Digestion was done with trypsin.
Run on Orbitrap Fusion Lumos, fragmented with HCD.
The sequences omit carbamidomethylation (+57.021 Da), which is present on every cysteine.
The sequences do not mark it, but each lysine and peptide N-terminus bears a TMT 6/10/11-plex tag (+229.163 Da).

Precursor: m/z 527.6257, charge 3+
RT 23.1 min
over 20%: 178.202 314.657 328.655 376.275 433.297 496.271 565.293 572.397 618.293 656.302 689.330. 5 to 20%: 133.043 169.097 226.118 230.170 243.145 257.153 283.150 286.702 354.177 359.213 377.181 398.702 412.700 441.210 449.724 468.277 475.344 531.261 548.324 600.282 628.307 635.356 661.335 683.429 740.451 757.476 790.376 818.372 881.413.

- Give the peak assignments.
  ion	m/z
y1	376.28
y2	475.34
y3	572.40
y3++	286.70
y5	757.48
b1	359.21
b2	496.27
b3	656.30
b3++	328.66
b4++	377.18
b5++	412.70
b6	881.41
b6++	441.21
y4-NH3	683.43
y5-NH3	740.45
a2	468.28
a3	628.31
int PA	169.10
int QP	226.12
int PAGQ	354.18
immonium C(cam)	133.04
cleaved tag	230.17

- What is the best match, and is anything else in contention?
    EHCPAGQPVK, 0.99

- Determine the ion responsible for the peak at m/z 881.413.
  m/z 881.413 is assigned as b6, that is, the first 6 residues (EHCPAG), charge 1+.

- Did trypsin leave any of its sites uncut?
  None.

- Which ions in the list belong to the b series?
  b1, b2, b3, b4, b5 and b6.